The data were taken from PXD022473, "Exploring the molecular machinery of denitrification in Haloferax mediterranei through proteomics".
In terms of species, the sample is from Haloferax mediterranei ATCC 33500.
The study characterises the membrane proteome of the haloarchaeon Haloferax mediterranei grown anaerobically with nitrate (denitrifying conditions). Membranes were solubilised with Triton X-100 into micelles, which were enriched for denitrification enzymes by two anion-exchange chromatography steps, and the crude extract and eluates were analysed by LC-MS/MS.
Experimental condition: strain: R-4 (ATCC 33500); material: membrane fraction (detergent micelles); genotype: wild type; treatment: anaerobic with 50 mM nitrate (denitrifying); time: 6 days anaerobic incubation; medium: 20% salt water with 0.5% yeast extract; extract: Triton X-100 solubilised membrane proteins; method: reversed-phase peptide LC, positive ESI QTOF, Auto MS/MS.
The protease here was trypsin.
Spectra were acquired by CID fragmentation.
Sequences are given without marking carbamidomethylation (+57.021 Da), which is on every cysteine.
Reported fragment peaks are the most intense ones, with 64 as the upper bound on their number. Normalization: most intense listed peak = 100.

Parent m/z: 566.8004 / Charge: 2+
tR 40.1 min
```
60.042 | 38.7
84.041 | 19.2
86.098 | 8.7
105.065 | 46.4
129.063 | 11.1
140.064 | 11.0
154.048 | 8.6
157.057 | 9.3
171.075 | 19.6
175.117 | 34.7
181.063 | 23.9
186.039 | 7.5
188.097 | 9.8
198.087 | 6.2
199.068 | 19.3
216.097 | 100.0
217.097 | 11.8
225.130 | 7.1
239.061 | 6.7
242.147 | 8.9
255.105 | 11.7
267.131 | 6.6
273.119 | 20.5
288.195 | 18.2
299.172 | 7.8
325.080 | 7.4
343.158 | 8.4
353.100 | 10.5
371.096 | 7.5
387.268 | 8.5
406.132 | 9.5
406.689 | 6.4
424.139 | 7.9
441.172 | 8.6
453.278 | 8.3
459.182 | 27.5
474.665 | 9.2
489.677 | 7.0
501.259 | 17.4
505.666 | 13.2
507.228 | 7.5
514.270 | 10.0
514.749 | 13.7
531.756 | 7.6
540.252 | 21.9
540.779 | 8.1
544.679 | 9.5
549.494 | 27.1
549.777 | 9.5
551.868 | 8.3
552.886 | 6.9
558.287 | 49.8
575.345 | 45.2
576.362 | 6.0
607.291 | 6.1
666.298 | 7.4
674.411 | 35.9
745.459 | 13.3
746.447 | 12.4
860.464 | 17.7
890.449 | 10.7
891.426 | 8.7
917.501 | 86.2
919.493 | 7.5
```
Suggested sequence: SQGDAVSTVLR
Chance of being right: 99%
Alternative assignments: none
Mods: none; Molecular formula: C46H81N15O18; Calculated mass: 1131.5884 Da; Precursor error: -1.9 ppm; Bond coverage: 7 of 10; Protein match: Phosphoesterase (hflC, I3R0L7); Protein positions: 281-291; Organism: Haloferax mediterranei; Observed mass: 1131.586 Da; Order not fixed by the main ion series: S1-Q2, S7-T8, V9-L10
Peak labels: 216.097 [b2], 917.501 [y9], 558.287 [precursor-NH3++], 575.345 [y5], 674.411 [y6], 175.117 [y1], 459.182 [b5], 273.119 [b3], 199.068 [b2-NH3], 860.464 [y8], 745.459 [y7], 255.105 [b3-H2O], 514.270 [y10-H2O++], 86.098 [immonium L/I], 441.172 [b5-H2O], 387.268 [y3], 343.158 [int(GDAV)], 198.087 [b2-H2O]